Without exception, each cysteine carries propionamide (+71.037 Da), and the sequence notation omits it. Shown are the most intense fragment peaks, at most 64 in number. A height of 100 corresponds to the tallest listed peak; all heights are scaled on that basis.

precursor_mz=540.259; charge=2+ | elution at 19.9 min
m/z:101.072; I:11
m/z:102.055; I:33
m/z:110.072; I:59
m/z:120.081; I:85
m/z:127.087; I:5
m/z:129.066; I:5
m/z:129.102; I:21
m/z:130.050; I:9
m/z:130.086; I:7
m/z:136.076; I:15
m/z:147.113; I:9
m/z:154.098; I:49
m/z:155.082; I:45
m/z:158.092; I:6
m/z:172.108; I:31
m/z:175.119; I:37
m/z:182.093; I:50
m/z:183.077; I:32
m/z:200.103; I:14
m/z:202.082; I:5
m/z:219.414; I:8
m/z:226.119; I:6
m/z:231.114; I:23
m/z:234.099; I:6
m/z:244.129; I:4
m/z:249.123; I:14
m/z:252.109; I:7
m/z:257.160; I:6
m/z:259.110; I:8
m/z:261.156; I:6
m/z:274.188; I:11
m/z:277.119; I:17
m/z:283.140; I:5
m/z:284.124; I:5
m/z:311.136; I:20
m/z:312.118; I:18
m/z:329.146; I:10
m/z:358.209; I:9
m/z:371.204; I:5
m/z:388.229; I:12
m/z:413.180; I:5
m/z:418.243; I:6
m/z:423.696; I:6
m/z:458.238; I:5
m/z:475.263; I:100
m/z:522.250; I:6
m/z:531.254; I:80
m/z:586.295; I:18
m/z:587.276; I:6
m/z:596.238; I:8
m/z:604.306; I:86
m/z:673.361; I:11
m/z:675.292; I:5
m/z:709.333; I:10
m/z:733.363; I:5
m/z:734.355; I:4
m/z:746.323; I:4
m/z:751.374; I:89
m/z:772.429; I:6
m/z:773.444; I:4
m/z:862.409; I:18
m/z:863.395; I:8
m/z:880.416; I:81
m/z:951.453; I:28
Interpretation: QAEFESNVR
How sure: 0.99
Calculated monoisotopic mass: 1078.5043 Da
Intensity explained: 72%
Cleavages seen: 8 of 8
Precursor neutral mass: 1078.503 Da
Residues the ladder does not order: none
Matched peaks: 101.072 is a1, 102.055 is imm E, 120.081 is imm F, 158.092 is y1-17, 172.108 is a2, 175.119 is y1, 182.093 is b2-18, 183.077 is b2-17, 200.103 is b2, 202.082 is SN internal, 249.123 is EF-28 internal, 257.160 is y2-17, 259.110 is EF-18 internal, 274.188 is y2, 277.119 is EF internal, 311.136 is b3-18, 312.118 is b3-17, 329.146 is b3, 371.204 is y3-17, 388.229 is y3, 458.238 is y4-17, 475.263 is y4, 531.254 is precursor-18^2, 586.295 is y5-18, 587.276 is y5-17, 604.306 is y5, 733.363 is y6-18, 751.374 is y6, 862.409 is y7-18, 863.395 is y7-17, 880.416 is y7, 951.453 is y8

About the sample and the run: Proteolysis was carried out with trypsin. The mass spectrometer was Q Exactive.